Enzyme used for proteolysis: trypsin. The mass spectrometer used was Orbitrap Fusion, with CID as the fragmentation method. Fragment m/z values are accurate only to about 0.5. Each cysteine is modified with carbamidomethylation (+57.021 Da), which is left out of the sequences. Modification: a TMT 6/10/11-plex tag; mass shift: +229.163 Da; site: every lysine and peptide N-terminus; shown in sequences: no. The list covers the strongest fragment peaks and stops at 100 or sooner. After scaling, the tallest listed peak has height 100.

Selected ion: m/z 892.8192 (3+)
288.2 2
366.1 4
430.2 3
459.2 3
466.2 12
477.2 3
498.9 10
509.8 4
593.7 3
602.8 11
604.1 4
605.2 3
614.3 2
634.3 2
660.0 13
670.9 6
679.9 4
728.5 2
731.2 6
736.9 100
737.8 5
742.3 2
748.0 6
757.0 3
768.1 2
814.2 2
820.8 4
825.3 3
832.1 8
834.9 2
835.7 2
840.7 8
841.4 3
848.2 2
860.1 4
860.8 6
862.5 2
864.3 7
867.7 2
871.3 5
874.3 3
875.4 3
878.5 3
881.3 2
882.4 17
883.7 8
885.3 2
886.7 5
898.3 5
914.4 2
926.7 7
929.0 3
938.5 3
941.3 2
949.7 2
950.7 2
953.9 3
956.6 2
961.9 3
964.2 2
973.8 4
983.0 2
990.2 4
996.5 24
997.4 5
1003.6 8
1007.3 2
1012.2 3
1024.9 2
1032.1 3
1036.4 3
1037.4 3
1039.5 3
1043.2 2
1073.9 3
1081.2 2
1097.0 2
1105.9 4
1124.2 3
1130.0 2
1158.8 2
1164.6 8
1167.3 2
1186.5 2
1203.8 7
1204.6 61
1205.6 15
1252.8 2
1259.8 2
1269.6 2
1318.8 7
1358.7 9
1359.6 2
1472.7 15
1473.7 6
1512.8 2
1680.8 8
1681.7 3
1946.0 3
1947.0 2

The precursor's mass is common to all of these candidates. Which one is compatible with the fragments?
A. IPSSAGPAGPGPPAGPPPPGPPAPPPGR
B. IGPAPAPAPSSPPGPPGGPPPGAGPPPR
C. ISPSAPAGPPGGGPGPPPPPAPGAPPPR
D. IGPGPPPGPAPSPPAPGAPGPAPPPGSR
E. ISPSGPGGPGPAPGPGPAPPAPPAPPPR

E - ISPSGPGGPGPAPGPGPAPPAPPAPPPR. Matching b and y ions: 7 for A, 5 for B, 11 for C, 4 for D and 30 for E.

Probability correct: 0.99
Assigned peaks: 366.1 [y7++]; 430.2 [b2]; 466.2 [y4]; 498.9 [y10++]; 602.8 [b12++]; 614.3 [b4]; 634.3 [y6]; 660.0 [y14++]; 670.9 [b14-H2O++]; 731.2 [y7]; 736.9 [y16++]; 757.0 [b16++]; 820.8 [y18++]; 825.3 [b7]; 832.1 [b18-H2O++]; 882.4 [b8]; 929.0 [b20-H2O++]; 996.5 [y10]; 997.4 [y10 13C]; 1003.6 [y23++]; 1032.1 [y24++]; 1036.4 [b10]; 1105.9 [b24++]; 1124.2 [y26++]; 1164.6 [y12]; 1186.5 [b12-H2O]; 1204.6 [b12]; 1205.6 [b12 13C]; 1358.7 [b14]; 1359.6 [b14 13C]; 1472.7 [y16]; 1473.7 [y16 13C]; 1512.8 [b16]; 1680.8 [b18]; 1681.7 [b18 13C]; 1946.0 [b21]; 1947.0 [b21 13C]